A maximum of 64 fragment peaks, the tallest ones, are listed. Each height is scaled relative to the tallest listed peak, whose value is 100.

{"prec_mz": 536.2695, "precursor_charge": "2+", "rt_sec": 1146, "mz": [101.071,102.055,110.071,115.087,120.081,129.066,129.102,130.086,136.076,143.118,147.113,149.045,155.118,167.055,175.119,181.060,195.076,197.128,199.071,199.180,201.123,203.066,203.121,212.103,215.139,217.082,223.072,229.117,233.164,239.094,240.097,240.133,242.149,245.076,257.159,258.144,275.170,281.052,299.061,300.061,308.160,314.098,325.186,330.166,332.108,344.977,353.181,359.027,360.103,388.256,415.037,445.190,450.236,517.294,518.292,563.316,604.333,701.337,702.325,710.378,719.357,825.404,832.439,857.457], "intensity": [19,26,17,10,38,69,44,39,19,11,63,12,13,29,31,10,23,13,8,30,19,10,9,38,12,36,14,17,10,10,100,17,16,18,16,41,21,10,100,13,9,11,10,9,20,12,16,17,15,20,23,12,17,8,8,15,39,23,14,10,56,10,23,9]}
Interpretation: [Gln->pyro-Glu]-QQLDSELQK, probability 99%
PTMs: cyclisation to pyroglutamate on the N-terminus; Elemental formula: C45H74N12O18; Calculated monoisotopic mass: 1070.5244 Da; Error: +0.0 ppm; Explained intensity: 45%; Bond coverage: 7 of 8; Order not fixed by the main ion series: Q1-Q2
Peak labels:
101.071  imm Q
102.055  imm E
129.102  y1-H2O
130.086  y1-NH3
147.113  y1
212.103  a2
223.072  b2-NH3
240.097  b2
257.159  y2-H2O
258.144  y2-NH3
275.170  y2
314.098  int(DSE-H2O)
325.186  a3
330.166  int(SEL)
332.108  int(DSE)
353.181  b3
388.256  y3
445.190  int(LDSE)
517.294  y4
604.333  y5
702.325  y6-NH3
719.357  y6
832.439  y7

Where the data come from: Taxonomy: Homo sapiens. Sample conditions: run type: fraction series; material: post-mortem brain tissue; clinical group: dementia; fraction: ERLIC fraction 14. Digestion protease: trypsin. Fragmented using HCD.